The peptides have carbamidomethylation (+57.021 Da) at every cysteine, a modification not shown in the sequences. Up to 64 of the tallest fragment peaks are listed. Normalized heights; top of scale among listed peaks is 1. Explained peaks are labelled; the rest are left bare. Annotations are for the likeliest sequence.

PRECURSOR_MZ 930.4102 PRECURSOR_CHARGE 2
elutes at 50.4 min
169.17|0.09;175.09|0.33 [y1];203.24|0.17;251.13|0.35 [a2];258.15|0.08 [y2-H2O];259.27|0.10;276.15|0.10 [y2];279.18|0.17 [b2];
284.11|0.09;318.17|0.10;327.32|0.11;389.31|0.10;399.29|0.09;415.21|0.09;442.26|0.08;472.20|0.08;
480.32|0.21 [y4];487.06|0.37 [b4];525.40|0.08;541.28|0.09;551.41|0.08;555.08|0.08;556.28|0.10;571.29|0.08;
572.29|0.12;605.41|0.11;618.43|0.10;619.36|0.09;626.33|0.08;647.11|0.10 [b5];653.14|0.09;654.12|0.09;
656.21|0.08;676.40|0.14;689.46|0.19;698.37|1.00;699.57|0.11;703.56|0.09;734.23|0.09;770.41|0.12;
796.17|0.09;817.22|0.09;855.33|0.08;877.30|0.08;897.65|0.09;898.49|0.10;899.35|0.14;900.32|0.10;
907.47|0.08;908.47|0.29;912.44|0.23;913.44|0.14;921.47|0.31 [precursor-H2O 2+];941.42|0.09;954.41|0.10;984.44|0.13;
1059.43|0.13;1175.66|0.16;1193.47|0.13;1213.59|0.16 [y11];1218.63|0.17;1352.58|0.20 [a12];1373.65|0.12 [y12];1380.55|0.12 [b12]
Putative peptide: FMADCPHTIGVEFGTR, carrying a sodium ion in place of a proton (+21.982 Da) at an undetermined site
Confidence: 40%
Precursor neutral mass: 1858.806 Da

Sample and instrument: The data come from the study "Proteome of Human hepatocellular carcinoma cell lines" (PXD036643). The sample derives from Homo sapiens. Recorded for this sample: run type: fraction series; strain: HCCLM3; material: cultured cells; health: hepatocellular carcinoma; medium: DMEM with 10% fetal bovine serum; extract: whole-cell lysate tryptic peptides, high-pH reversed-phase fractionated; fraction: 5. Protein cleavage by trypsin. Precursors were fragmented using HCD; instrument: Q Exactive HF. The fragment scans are low resolution (about ±0.5 m/z).